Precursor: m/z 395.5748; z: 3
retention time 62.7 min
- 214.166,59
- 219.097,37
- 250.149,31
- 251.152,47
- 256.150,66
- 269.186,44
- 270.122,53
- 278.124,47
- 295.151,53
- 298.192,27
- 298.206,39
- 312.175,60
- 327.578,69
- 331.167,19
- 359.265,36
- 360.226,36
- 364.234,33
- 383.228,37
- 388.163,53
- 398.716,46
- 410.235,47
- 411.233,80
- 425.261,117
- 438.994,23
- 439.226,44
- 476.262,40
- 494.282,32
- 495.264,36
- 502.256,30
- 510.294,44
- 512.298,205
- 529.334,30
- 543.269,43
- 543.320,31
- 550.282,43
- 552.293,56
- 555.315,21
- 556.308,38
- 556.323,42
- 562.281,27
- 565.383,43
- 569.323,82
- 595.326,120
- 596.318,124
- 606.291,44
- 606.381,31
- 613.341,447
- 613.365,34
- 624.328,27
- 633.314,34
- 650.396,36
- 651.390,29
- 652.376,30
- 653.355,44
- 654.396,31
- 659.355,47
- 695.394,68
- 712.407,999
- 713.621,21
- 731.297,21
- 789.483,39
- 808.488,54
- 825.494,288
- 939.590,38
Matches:
1. FVIIVTSLHR: 99%
Elemental formula: C56H93N15O13
Calculated mass: 1183.7077 Da
Share of listed intensity explained: 56%
Neutral mass: 1183.703 Da
Order not fixed by the main ion series: F1-I3, H9-R10
Assignments: 251.152 (internal LH); 295.151 (y2-NH3+); 312.175 (y2+); 360.226 (b3+); 425.261 (y3+); 439.226 (internal TSLH); 494.282 (y4-H2O+); 495.264 (y4-NH3+); 512.298 (y4+); 595.326 (y5-H2O+); 596.318 (y5-NH3+); 613.341 (y5+); 712.407 (y6+); 825.494 (y7+)

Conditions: Source species: Flavobacterium johnsoniae. Experimental condition: medium: CYE medium. The proteins were cleaved with trypsin. These spectra were measured on timsTOF Pro.